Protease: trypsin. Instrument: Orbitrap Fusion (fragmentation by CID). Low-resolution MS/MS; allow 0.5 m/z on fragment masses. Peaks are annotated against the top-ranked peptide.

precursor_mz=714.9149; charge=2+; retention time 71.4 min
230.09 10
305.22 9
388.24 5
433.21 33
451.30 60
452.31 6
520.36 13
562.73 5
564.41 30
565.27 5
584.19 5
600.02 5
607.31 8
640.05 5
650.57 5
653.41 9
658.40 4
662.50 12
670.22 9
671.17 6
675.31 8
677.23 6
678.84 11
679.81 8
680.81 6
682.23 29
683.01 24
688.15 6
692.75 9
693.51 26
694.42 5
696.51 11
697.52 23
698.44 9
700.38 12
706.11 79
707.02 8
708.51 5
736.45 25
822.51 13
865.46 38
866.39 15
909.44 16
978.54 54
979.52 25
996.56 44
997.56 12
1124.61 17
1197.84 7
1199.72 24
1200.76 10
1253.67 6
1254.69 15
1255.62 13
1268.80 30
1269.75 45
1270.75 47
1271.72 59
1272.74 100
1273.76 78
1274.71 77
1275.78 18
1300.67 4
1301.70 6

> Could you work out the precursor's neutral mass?
1427.815 Da, which is the difference m/z − 1.00728 multiplied by 2.

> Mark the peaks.
451.30,y1
564.41,y2
693.51,y3
822.51,y4
909.44,y5
996.56,y6
433.21,b1
520.36,b2
607.31,b3
736.45,b4
865.46,b5
978.54,b6
706.11,precursor-H2O^2
452.31,y1 M+1
565.27,y2 M+1
694.42,y3 M+1
866.39,b5 M+1
997.56,y6 M+1

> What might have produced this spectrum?
1. (+304.21)-QSSEEIK(+304.21)	99%

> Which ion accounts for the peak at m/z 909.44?
The peak at m/z 909.44 belongs to y5, i.e. the last 5 residues (SEEIK), charge 1+.

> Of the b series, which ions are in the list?
b1, b2, b3, b4, b5 and b6.

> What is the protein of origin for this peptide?
A-kinase anchor protein 9 (AKAP9, Q99996), residues 389 to 395.

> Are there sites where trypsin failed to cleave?
None were missed.